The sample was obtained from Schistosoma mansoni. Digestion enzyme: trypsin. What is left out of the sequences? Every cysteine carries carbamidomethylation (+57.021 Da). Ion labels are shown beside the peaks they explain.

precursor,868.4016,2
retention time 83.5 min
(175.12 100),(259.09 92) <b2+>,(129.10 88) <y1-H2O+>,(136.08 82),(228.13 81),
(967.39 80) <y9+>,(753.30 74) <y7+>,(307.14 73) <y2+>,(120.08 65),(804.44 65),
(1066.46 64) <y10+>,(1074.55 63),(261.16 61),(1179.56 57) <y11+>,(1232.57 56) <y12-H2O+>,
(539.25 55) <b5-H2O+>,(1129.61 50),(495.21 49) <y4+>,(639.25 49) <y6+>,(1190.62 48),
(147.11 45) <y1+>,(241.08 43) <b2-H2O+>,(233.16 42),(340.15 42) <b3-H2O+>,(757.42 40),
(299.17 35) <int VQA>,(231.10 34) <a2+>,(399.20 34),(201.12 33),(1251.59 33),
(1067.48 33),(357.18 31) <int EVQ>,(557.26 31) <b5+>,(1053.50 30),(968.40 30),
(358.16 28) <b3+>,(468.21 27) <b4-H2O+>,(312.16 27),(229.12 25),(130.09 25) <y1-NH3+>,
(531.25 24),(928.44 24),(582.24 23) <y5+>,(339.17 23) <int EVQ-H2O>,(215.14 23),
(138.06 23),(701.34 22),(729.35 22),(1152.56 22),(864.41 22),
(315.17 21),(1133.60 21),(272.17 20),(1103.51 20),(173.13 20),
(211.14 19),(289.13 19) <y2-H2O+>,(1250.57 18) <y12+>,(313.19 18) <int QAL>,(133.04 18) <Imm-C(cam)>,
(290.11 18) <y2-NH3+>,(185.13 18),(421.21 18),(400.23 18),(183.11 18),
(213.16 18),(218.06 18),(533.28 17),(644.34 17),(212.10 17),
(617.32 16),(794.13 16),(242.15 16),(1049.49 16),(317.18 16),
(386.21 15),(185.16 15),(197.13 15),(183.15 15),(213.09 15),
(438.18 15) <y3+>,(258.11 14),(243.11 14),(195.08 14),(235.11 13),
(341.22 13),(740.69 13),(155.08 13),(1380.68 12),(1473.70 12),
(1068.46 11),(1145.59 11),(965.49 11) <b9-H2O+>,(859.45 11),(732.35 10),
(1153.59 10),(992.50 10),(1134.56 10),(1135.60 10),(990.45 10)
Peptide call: EEVQALVVDNGSGMCK
ID confidence: 99%
Mods: only the fixed ones
Chemical formula: C70H118N20O27S2
Theoretical neutral mass: 1734.7917 Da
Error: -1.7 ppm
Intensity explained: 41%
Bond coverage: 13 of 15
Protein match: Actin-2 (P53471)
Location: 4-19
Organism: Schistosoma mansoni
Observed mass: 1734.789 Da
Specificity: one end was not made by the enzyme
Stretches of unproven order: V8-D9